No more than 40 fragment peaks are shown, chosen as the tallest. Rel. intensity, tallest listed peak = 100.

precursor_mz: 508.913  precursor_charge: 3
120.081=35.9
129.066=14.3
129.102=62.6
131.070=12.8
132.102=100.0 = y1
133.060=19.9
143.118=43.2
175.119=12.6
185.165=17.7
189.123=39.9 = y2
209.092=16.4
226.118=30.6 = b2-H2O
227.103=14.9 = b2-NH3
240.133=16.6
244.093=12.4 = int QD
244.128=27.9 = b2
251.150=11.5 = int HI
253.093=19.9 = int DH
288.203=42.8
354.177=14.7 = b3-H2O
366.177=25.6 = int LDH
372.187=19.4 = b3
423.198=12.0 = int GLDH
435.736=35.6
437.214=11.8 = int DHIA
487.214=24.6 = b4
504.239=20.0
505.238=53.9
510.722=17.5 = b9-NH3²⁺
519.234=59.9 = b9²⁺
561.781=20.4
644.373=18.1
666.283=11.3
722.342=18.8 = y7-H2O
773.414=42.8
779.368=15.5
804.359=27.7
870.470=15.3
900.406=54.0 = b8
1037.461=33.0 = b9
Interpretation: DKQDQGLDHIADGL
How sure: firm, 99%
Chemical formula: C63H101N19O25
Matched intensity: 50%
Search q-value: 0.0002
Neutral mass: 1523.717 Da
Cleavage: one end was not made by the enzyme
Order not shown by the fragments: D1-K2, Q5-D8, I10-D12

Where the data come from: Source species: Marchantia polymorpha. The protein sample was treated with trypsin for digestion. The measurements used Orbitrap Exploris 480 as the mass spectrometer and HCD for fragmentation.